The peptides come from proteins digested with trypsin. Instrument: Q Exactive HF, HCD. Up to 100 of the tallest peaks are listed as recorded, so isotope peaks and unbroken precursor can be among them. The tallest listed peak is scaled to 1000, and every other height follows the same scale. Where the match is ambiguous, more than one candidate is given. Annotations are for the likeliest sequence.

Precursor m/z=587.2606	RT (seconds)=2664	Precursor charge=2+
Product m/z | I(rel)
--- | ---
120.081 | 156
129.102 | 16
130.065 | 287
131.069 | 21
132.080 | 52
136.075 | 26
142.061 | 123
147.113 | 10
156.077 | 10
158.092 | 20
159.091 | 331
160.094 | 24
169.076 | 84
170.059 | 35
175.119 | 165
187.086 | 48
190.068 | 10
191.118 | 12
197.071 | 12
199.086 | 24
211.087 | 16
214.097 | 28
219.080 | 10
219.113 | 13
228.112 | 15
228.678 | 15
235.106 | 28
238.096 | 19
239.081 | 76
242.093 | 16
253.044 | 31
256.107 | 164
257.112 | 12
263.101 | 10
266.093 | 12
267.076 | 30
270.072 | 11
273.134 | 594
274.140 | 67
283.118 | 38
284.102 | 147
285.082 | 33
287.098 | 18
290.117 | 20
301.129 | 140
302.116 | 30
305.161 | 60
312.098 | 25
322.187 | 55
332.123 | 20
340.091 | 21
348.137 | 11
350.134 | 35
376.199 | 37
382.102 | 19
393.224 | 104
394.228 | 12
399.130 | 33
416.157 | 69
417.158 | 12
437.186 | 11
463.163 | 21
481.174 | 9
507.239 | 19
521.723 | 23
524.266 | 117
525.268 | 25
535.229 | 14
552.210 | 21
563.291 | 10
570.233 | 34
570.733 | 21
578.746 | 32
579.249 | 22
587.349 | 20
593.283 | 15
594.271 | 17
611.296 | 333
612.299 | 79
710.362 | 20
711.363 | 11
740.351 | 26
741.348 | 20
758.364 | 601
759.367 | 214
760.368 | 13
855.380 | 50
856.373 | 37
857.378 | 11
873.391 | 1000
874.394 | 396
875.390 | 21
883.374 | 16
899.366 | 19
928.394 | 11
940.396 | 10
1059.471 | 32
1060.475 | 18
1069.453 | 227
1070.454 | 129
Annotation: 175.119 [y1 +R]; 322.187 [y2 +F]; 393.224 [y3 +A]; 524.266 [y4 +M]; 611.296 [y5 +S]; 758.364 [y6 +F]; 873.391 [y7 +D]; 1059.471 [y8 +W]; 301.129 [b2 +NW]; 416.157 [b3 +D]; 158.092 [y1-17]; 305.161 [y2-17]; 376.199 [y3-17]; 507.239 [y4-17]; 593.283 [y5-18]; 594.271 [y5-17]; 740.351 [y6-18]; 855.380 [y7-18]; 521.723 [y8-17^2]; 283.118 [b2-18]; 284.102 [b2-17]; 399.130 [b3-17]; 273.134 [a2]; 578.746 [precursor-17^2]; 191.118 [int. AF-28]; 219.080 [int. SM]; 219.113 [int. AF]; 235.106 [int. FS]; 263.101 [int. DF]; 290.117 [int. SMA]; 332.123 [int. DFS-18]; 350.134 [int. DFS]; 437.186 [int. FSMA]; 481.174 [int. DFSM]; 120.081 [imm. F]; 159.091 [imm. W]; 160.094 [imm. W iso1]; 274.140 [a2 iso1]; 394.228 [y3 iso1]; 417.158 [b3 iso1]; 525.268 [y4 iso1]; 579.249 [precursor-17^2 iso1]; 612.299 [y5 iso1]; 741.348 [y6-18 iso1]; 759.367 [y6 iso1]; 760.368 [y6 iso2]; 874.394 [y7 iso1]; 875.390 [y7 iso2]; 1060.475 [y8 iso1]
Best candidate: NWDFSMAFR
Confidence in the match: almost certain, 99%
Alternative assignments: none
Modifications: none | Explained intensity: 73% | Bonds covered: 8 of 8 | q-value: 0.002 | Precursor neutral mass: 1172.507 Da | Order taken from the database: none